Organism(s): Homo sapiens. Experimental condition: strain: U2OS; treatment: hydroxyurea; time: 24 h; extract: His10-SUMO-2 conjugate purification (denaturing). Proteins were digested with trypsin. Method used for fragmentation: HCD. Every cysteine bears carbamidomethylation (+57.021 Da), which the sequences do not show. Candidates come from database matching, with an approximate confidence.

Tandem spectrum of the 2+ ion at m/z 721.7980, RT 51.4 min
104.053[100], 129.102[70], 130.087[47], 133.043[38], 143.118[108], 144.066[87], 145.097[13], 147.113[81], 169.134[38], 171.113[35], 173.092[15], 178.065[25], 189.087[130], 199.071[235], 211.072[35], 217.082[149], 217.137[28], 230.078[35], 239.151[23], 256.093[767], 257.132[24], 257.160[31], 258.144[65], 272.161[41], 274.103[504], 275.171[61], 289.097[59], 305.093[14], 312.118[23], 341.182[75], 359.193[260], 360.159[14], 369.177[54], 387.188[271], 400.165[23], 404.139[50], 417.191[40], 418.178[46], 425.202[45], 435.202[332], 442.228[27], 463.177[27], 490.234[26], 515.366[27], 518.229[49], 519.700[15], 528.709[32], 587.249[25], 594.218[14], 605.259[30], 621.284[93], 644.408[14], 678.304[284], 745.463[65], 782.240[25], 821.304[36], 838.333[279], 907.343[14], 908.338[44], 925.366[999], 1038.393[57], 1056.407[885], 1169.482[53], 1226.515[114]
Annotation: imm. M = 104.053, y1-H2O = 129.102, y1-NH3 = 130.087, imm. C(cam) = 133.043, int(GL-CO) = 143.118, y1 = 147.113, int(GL) = 171.113, a2 = 189.087, b2-H2O = 199.071, b2 = 217.082, b3-H2O = 256.093, y2-H2O = 257.160, y2-NH3 = 258.144, int(TGL) = 272.161, b3 = 274.103, y2 = 275.171, int(CQ) = 289.097, int(SCG) = 305.093, a4 = 359.193, b4-H2O = 369.177, b4 = 387.188, int(CGW) = 404.139, y3-H2O = 417.191, y3-NH3 = 418.178, y3 = 435.202, a5 = 490.234, b5 = 518.229, y8-H2O(2+) = 519.700, y8(2+) = 528.709, b6-H2O = 587.249, b6 = 605.259, y4 = 621.284, y5 = 678.304, y6-NH3 = 821.304, y6 = 838.333, y7-NH3 = 908.338, y7 = 925.366, y8-H2O = 1038.393, y8 = 1056.407, y9 = 1169.482, y10 = 1226.515
Peptide: DTGLMSCGWCQK
Confidence in the match: 99%
Other possibilities: -
Molecular formula: C58H91N17O20S3; Error: +1.8 ppm; Bonds covered: 10 of 11; Source protein: Zinc finger and BTB domain-containing protein 10 (ZBTB10, Q96DT7); Protein's organism: Homo sapiens; Order not fixed by the main ion series: D1-T2